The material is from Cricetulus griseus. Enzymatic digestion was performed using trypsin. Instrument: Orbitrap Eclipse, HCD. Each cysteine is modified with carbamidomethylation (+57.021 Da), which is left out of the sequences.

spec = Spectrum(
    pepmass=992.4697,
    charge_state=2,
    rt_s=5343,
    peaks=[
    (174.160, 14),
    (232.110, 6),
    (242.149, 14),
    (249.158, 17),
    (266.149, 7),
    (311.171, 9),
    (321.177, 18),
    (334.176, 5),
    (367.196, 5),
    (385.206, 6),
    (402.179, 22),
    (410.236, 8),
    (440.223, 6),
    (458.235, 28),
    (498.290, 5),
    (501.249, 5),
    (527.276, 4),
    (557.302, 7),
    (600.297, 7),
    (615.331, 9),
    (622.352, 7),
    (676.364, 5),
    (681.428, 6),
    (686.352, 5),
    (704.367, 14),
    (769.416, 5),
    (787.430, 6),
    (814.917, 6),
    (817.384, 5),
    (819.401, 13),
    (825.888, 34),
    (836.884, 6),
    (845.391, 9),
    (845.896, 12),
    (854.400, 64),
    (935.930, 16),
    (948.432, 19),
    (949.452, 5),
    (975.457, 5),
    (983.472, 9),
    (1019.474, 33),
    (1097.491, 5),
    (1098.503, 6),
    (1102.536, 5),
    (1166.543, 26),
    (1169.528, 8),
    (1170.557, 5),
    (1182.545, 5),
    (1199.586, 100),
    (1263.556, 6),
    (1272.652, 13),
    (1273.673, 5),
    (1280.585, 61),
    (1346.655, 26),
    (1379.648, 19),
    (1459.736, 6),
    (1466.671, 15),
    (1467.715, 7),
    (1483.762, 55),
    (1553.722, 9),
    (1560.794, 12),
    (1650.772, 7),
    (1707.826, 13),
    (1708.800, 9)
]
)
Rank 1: LYGPSSVNFAEDFVHSSK 99%
PTMs: none | Theoretical neutral mass: 1982.9374 Da | Explained intensity: 51% | Bond coverage: 15 of 17
Identified fragments: 321.177 -> y3 +SSK; 458.235 -> y4 +H; 557.302 -> y5 +V; 819.401 -> y7 +DF; 948.432 -> y8 +E; 1019.474 -> y9 +A; 1166.543 -> y10 +F; 1379.648 -> y12 +VN; 1466.671 -> y13 +S; 1553.722 -> y14 +S; 1650.772 -> y15 +P; 825.888 -> y15 2+; 854.400 -> y16 2+ +G; 935.930 -> y17 2+ +Y; 334.176 -> b3 +LYG; 704.367 -> b7; 1280.585 -> b12; 440.223 -> y4-H2O; 817.384 -> y15-NH3 2+; 845.391 -> y16-H2O 2+; 845.896 -> y16-NH3 2+; 686.352 -> b7-H2O; 1263.556 -> b12-NH3; 249.158 -> a2; 676.364 -> a7; 983.472 -> prec-H2O 2+